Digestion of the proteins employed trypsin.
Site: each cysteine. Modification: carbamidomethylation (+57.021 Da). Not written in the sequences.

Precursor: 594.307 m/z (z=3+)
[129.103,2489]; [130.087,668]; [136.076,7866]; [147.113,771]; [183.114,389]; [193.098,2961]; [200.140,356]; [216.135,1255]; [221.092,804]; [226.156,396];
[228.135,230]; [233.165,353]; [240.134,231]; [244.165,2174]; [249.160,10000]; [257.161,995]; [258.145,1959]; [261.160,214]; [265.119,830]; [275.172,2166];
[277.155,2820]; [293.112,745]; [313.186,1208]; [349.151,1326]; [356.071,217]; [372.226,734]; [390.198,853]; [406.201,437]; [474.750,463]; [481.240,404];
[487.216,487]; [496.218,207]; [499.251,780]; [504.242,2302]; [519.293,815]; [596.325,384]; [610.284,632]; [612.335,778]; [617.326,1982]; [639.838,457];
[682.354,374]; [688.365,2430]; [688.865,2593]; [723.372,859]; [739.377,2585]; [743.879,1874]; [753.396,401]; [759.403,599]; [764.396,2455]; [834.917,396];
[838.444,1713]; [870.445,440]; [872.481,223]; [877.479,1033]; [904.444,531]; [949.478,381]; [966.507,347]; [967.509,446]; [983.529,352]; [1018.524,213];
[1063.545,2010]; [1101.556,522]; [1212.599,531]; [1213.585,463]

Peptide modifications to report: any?
No, none to report.

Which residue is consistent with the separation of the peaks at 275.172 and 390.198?
The step is 115.026; aspartate (D) has residue mass 115.027 and matches it.

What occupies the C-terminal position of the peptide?
K, that is, lysine.

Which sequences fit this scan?
LYEPSKGEIFINDQK (confidence 0.99)

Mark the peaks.
129.103: y1-H2O+ | 130.087: y1-NH3+ | 136.076: Imm-Y | 147.113: y1+ | 200.140: internal-IN-CO | 216.135: internal-SK | 228.135: internal-IN | 233.165: internal-IF-CO | 249.160: a2+ | 257.161: y2-H2O+ | 258.145: y2-NH3+ | 261.160: internal-IF | 265.119: internal-YE-CO | 275.172: y2+ | 277.155: b2+ | 293.112: internal-YE | 313.186: internal-PSK | 390.198: y3+ | 406.201: b3+ | 487.216: y4-NH3+ | 499.251: internal-PSKGE | 504.242: y4+ | 596.325: y10++ | 612.335: internal-PSKGEI | 617.326: y5+ | 639.838: y11++ | 688.365: y12++ | 688.865: y12++ 13C | 743.879: y13-H2O++ | 764.396: y6+ | 877.479: y7+ | 904.444: b8+ | 1063.545: y9+

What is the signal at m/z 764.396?
What appears at m/z 764.396 is y6+, namely the last 6 residues (FINDQK), charge 1+.

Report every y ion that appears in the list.
y1, y2, y3, y4, y5, y6, y7, y9, y10, y11 and y12.